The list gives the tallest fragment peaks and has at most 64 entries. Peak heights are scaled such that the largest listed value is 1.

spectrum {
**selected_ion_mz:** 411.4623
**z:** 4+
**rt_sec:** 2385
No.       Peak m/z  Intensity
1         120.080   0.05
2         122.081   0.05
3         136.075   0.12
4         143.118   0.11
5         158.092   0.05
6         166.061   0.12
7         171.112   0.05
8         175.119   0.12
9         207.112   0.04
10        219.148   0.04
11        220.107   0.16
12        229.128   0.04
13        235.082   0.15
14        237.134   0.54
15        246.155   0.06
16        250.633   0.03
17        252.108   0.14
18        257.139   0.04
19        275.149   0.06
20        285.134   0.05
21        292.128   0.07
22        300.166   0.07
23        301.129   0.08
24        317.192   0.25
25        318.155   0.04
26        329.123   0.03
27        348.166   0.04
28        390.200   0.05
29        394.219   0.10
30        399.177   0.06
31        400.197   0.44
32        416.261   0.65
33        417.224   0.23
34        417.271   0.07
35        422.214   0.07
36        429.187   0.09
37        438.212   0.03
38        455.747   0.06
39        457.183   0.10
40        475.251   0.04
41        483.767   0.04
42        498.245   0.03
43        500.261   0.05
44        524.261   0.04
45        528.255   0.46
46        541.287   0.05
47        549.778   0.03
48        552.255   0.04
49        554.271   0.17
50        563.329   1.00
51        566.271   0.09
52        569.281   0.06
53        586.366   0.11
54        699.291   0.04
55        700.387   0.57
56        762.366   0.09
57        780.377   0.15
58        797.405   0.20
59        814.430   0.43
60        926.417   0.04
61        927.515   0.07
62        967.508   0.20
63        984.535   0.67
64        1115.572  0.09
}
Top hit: VHYQMGLNHFVAAR [0.99]
Precursor error: +0.2 ppm | Explained intensity: 76% | Protein match: Putative aldehyde dehydrogenase (SAV2122, Q99SD6) | Protein positions: 102-115 | Protein's organism: Staphylococcus aureus
Ion assignments: {"Imm-F": 120.08, "Imm-Y": 136.08, "int. GL-CO": 143.12, "y1-NH3": 158.09, "int. GL": 171.11, "y1": 175.12, "y2-NH3": 229.13, "b2": 237.13, "y2": 246.16, "int. NH": 252.11, "int. HF-CO": 257.14, "int. HF": 285.13, "int. YQ": 292.13, "y3-NH3": 300.17, "int. HY": 301.13, "y3": 317.19, "int. NHF": 399.18, "b3": 400.20, "y4": 416.26, "int. GLNH": 422.21, "int. HYQ": 429.19, "y8-NH3++": 455.75, "int. NHFV": 498.25, "a4": 500.26, "b4": 528.26, "y10-NH3++": 549.78, "y5": 563.33, "b6-NH3": 699.29, "y6": 700.39, "y7-NH3": 797.41, "y7": 814.43, "b8-NH3": 926.42, "y8": 927.52, "y9-NH3": 967.51, "y9": 984.54, "y10": 1115.57}

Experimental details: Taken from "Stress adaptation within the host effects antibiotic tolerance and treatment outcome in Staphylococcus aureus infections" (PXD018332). The specimen is from Staphylococcus aureus. Recorded for this sample: extract: insoluble protein fraction, trypsin digest. The digest was prepared with trypsin. Spectrometer: Q Exactive.